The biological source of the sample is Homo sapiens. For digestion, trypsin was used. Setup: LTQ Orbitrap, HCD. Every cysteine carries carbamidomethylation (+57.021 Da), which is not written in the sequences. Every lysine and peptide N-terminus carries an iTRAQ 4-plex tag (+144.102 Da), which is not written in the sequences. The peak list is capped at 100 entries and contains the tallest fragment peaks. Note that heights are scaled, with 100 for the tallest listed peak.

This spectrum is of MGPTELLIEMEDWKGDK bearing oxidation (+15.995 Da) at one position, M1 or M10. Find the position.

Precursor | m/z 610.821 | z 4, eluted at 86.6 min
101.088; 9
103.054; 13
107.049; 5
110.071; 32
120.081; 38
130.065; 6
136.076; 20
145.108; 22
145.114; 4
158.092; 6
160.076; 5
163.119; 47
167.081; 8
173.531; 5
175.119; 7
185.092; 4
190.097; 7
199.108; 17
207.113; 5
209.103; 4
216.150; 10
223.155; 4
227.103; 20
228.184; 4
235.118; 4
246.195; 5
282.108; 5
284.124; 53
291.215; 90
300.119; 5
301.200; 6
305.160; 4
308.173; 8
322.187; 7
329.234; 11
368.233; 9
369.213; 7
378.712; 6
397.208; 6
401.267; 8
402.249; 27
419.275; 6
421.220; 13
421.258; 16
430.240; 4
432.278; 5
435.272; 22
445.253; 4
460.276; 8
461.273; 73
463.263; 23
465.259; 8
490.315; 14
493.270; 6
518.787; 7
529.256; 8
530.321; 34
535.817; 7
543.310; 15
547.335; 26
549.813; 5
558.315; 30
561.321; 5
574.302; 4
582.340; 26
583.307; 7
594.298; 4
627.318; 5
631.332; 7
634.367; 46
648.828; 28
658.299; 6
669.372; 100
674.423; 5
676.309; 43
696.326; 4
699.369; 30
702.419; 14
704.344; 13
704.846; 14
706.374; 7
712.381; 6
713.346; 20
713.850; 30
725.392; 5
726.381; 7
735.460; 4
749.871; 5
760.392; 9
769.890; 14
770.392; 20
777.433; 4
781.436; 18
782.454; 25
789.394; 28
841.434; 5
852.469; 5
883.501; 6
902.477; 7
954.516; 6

A modification at M1 accounts for y8(2+) at 648.828, b5 at 676.309 and b6 at 789.394, whereas one at M10 does not. The modification is located at M1, i.e. M(+15.99)GPTELLIEMEDWKGDK.

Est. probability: 0.99
Peaks accounted for: 145.108 [whole tag]; 291.215 [y1]; 368.233 [y4(2+)]; 445.253 [y3-H2O]; 461.273 [y5(2+)]; 463.263 [y3]; 518.787 [y6(2+)]; 529.256 [b4-H2O]; 574.302 [y7-H2O(2+)]; 583.307 [y7(2+)]; 631.332 [internal DWKG]; 648.828 [y8(2+)]; 658.299 [b5-H2O]; 676.309 [b5]; 704.344 [y9-H2O(2+)]; 704.846 [y9-H2O(2+)+i]; 713.346 [y9(2+)]; 713.850 [y9(2+)+i]; 725.392 [b6-CH4SO]; 735.460 [y4]; 769.890 [y10(2+)]; 770.392 [y10(2+)+i]; 789.394 [b6]; 902.477 [b7]